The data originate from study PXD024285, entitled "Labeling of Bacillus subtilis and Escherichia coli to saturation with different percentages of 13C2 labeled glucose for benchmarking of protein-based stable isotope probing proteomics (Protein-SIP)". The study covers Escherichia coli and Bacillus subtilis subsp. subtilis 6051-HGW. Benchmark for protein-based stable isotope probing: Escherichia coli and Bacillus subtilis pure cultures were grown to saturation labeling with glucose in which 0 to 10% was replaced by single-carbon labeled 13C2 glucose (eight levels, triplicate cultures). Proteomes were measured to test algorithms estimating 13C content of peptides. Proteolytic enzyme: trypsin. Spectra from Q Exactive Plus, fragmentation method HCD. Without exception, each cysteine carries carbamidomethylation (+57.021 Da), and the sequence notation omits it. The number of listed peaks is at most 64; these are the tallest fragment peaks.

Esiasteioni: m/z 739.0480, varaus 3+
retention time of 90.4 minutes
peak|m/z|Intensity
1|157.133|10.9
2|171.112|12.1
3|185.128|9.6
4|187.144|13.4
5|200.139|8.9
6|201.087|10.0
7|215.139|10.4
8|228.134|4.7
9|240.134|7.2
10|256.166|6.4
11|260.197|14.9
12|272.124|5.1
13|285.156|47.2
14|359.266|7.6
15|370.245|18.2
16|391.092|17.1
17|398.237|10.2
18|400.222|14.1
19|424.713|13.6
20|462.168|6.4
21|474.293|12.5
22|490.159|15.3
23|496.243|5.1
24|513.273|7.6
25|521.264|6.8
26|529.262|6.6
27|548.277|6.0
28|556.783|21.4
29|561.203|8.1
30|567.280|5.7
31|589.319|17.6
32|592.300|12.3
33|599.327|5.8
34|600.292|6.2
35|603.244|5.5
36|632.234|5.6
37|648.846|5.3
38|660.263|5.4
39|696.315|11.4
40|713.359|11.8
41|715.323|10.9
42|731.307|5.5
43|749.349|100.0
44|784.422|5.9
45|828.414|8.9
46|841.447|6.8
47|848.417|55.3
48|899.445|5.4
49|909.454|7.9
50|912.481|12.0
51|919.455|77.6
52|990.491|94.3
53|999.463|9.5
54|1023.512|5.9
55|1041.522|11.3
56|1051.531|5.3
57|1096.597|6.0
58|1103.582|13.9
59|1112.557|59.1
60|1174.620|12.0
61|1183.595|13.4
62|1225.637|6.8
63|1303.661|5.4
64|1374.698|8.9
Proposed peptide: LGNLDAEKAEAIAAVCDDVLK, probability 99%
Modifications: only the fixed ones | Chemical formula: C94H159N25O34S | Calculated monoisotopic mass: 2214.1202 Da | Backbone bonds with an ion: 17 of 20 | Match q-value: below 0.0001 | Neutral mass: 2214.122 Da | Stretches of unproven order: A6-K8, L20-K21
Ion assignments:
y2+: 260.197
y3+: 359.266
y4+: 474.293
y5+: 589.319
y6+: 749.349
y7+: 848.417
y7++: 424.713
y8+: 919.455
y9+: 990.491
y10+: 1103.582
y11+: 1174.620
y12+: 1303.661
y13+: 1374.698
y17++: 909.454
y20++: 1051.531
b2+: 171.112
b3+: 285.156
b4+: 398.237
b5+: 513.273
b8+: 841.447
b9+: 912.481
b10+: 1041.522
b10++: 521.264
b11+: 1112.557
b11++: 556.783
b12+: 1225.637
b13++: 648.846
b5-NH3+: 496.243
b6-NH3+: 567.280
b7-NH3+: 696.315
b10-H2O+: 1023.512
b11-NH3++: 548.277
a4+: 370.245
internal AI-CO: 157.133
internal AI: 185.128
internal KA: 200.139
internal AE: 201.087
internal NL: 228.134
internal AIA: 256.166
internal AEA: 272.124
internal CDD: 391.092
internal AEKA: 400.222
internal VCDD: 490.159